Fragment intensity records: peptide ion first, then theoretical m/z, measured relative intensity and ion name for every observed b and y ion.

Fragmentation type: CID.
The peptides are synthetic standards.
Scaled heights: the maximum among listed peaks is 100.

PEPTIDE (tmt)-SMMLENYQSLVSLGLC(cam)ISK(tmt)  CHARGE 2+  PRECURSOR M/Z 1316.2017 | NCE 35
376.276	11	y1
448.243	8	b2
463.308	13	y2
576.392	11	y3
579.283	17	b3
603.360	11	y9(2+)
659.902	4	y10(2+)
692.367	21	b4
703.418	4	y11(2+)
736.422	17	y4
767.447	6	y12(2+)
821.410	28	b5
849.507	15	y5
906.000	8	y14(2+)
906.528	68	y6
935.453	25	b6
970.522	9	y15(2+)
1019.612	38	y7
1027.064	9	y16(2+)
1092.584	6	y17(2+)
1098.516	38	b7
1106.644	100	y8
1158.104	11	y18(2+)
1205.713	40	y9
1226.575	47	b8
1405.829	25	y11
1426.691	23	b10
1525.759	42	b11
1533.887	19	y12
1612.791	15	b12
1696.951	11	y13
1725.875	8	b13
1782.897	6	b14
1810.993	11	y14
1895.981	8	b15
1940.036	4	y15

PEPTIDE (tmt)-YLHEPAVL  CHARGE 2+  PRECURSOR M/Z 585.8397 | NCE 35
231.170	2	y2
386.713	12	b4(2+)
393.234	1	b1
399.260	16	y4
435.240	9	b5(2+)
470.758	71	b6(2+)
506.318	48	b2
520.292	100	b7(2+)
528.303	20	y5
643.377	8	b3
665.362	1	y6
772.419	43	b4
940.509	2	b6

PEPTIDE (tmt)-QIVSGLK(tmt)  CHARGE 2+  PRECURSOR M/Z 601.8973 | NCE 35
317.210	4	y4(2+)
358.229	90	b1
376.276	98	y1
423.287	3	y6(2+)
471.313	86	b2
489.360	26	y2
546.381	48	y3
570.381	100	b3
633.413	97	y4
657.413	28	b4
714.435	21	b5
732.482	98	y5
827.519	36	b6
845.566	87	y6

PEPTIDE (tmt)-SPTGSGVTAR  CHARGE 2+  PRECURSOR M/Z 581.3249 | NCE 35
175.119	5	y1
246.156	2	y2
317.202	34	b1
347.204	2	y3
414.255	2	b2
423.227	1	y9(2+)
446.272	2	y4
503.294	4	y5
515.303	7	b3
590.326	1	y6
647.347	5	y7
659.356	5	b5
716.378	13	b6
748.395	5	y8
815.446	21	b7
845.448	100	y9
916.494	11	b8
987.531	12	b9

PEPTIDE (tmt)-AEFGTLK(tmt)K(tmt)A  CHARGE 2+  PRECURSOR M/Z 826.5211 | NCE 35
301.207	12	b1
430.250	40	b2
447.313	15	y2
459.331	3	y4(2+)
509.855	4	y5(2+)
538.366	6	y6(2+)
577.318	17	b3
603.368	18	b7(2+)
611.900	41	y7(2+)
634.340	9	b4
676.421	10	y8(2+)
735.387	18	b5
781.997	100	b8(2+)
804.571	59	y3
848.472	8	b6
917.655	16	y4
1018.703	12	y5
1075.724	38	y6
1205.729	13	b7
1222.792	43	y7
1351.835	20	y8

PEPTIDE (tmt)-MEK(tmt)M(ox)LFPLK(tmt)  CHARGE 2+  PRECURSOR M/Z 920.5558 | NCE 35
361.211	7	b1
376.276	55	y1
489.360	12	y2
490.253	9	b2
554.319	2	b5(2+)
586.413	100	y3
627.853	7	b6(2+)
675.933	43	y7(2+)
732.922	11	b8(2+)
733.481	41	y4
740.454	7	y8(2+)
846.565	27	y5
847.511	16	b3
993.600	6	y6
994.547	11	b4
1107.631	21	b5
1254.699	59	b6
1350.858	7	y7
1351.752	7	b7
1464.836	13	b8